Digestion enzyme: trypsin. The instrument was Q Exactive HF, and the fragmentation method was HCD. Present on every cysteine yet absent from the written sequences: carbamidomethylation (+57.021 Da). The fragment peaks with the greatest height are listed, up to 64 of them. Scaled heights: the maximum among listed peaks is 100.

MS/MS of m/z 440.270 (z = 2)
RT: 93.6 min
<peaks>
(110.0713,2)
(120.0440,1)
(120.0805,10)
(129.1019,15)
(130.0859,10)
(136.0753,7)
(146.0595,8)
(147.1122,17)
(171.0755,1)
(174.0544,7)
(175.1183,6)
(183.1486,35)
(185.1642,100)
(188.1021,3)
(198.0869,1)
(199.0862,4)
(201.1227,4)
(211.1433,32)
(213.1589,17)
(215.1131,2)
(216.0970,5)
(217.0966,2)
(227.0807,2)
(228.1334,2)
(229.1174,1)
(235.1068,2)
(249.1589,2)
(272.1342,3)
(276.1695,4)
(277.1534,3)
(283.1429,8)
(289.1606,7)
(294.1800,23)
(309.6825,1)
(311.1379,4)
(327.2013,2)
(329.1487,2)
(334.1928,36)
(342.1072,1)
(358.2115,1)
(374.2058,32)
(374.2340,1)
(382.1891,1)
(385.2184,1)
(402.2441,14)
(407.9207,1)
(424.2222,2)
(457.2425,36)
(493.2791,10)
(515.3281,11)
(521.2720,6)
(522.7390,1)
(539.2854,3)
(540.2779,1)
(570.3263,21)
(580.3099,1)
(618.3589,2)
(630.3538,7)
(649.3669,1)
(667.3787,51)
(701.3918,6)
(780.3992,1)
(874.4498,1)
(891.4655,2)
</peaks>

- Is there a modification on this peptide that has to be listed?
  Negative.

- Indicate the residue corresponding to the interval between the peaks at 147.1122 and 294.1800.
  Subtraction gives 147.0678, which matches the residue mass of phenylalanine (F) (147.0684).

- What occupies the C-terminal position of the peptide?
  Lysine [K].

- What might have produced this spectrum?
  LVPLYFK [99%]

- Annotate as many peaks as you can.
  * 120.0805 = immonium F
* 129.1019 = y1-18
* 130.0859 = y1-17
* 136.0753 = immonium Y
* 147.1122 = y1
* 183.1486 = PL-28 internal
* 185.1642 = a2
* 211.1433 = PL internal
* 213.1589 = b2
* 276.1695 = y2-18
* 277.1534 = y2-17
* 283.1429 = YF-28 internal
* 294.1800 = y2
* 311.1379 = YF internal
* 334.1928 = y5^2
* 374.2058 = PLY internal
* 424.2222 = LYF internal
* 457.2425 = y3
* 521.2720 = PLYF internal
* 570.3263 = y4
* 667.3787 = y5

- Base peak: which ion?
  m/z 185.1642 is due to a2, that is, the first 2 residues (LV), charge 1+, minus CO.